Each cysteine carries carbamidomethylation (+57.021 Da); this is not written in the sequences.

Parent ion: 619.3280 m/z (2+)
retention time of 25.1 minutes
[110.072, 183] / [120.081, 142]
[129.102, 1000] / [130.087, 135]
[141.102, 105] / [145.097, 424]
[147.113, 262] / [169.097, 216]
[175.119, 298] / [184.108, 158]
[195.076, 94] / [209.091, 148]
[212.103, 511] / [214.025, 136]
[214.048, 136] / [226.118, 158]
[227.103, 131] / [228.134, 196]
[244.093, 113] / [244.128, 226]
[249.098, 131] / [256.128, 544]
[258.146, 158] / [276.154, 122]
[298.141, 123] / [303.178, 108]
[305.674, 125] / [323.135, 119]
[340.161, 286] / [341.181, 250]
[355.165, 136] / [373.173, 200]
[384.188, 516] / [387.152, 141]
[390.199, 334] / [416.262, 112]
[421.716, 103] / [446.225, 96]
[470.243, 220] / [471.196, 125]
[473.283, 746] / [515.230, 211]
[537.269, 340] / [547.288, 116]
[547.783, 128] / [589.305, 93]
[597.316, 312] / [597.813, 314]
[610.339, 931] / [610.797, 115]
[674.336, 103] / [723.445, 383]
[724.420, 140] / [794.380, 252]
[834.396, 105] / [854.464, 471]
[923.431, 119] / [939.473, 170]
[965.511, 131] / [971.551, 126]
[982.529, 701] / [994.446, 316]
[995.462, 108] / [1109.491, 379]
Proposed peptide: [+26.0157]-TQQMLHGLQR
Confidence: fairly confident
PTMs: an acetaldehyde adduct on the N-terminus
Monoisotopic mass: 1236.6397 Da
Precursor mass error: +1.4 ppm
Intensity explained: 34%
Bonds covered: 8 of 9
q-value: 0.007
Organism: Homo sapiens
Observed mass: 1236.641 Da
Assigned peaks:
[110.072, 183] [H immonium] / [120.081, 142] [?]
[129.102, 1000] [?] / [130.087, 135] [?]
[141.102, 105] [?] / [145.097, 424] [?]
[147.113, 262] [?] / [169.097, 216] [?]
[175.119, 298] [y1] / [184.108, 158] [?]
[195.076, 94] [?] / [209.091, 148] [?]
[212.103, 511] [?] / [214.025, 136] [?]
[214.048, 136] [?] / [226.118, 158] [?]
[227.103, 131] [?] / [228.134, 196] [a2]
[244.093, 113] [?] / [244.128, 226] [?]
[249.098, 131] [?] / [256.128, 544] [b2]
[258.146, 158] [?] / [276.154, 122] [?]
[298.141, 123] [?] / [303.178, 108] [y2]
[305.674, 125] [y5++] / [323.135, 119] [?]
[340.161, 286] [?] / [341.181, 250] [?]
[355.165, 136] [?] / [373.173, 200] [?]
[384.188, 516] [b3] / [387.152, 141] [?]
[390.199, 334] [?] / [416.262, 112] [y3]
[421.716, 103] [?] / [446.225, 96] [?]
[470.243, 220] [?] / [471.196, 125] [?]
[473.283, 746] [y4] / [515.230, 211] [b4]
[537.269, 340] [?] / [547.288, 116] [y9-NH3++]
[547.783, 128] [?] / [589.305, 93] [?]
[597.316, 312] [?] / [597.813, 314] [?]
[610.339, 931] [y5] / [610.797, 115] [?]
[674.336, 103] [?] / [723.445, 383] [?]
[724.420, 140] [?] / [794.380, 252] [?]
[834.396, 105] [?] / [854.464, 471] [y7]
[923.431, 119] [?] / [939.473, 170] [?]
[965.511, 131] [?] / [971.551, 126] [?]
[982.529, 701] [y8] / [994.446, 316] [?]
[995.462, 108] [?] / [1109.491, 379] [?]

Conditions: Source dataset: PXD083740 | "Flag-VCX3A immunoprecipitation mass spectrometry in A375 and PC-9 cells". The sample was prepared from Homo sapiens. Conditions of this sample: material: nuclear extract; genotype: doxycycline-inducible 3xFlag-VCX3A; extract: anti-Flag immunoprecipitate. Proteins were cut into peptides with trypsin. The mass spectrometer used was Q Exactive HF, with HCD as the fragmentation method.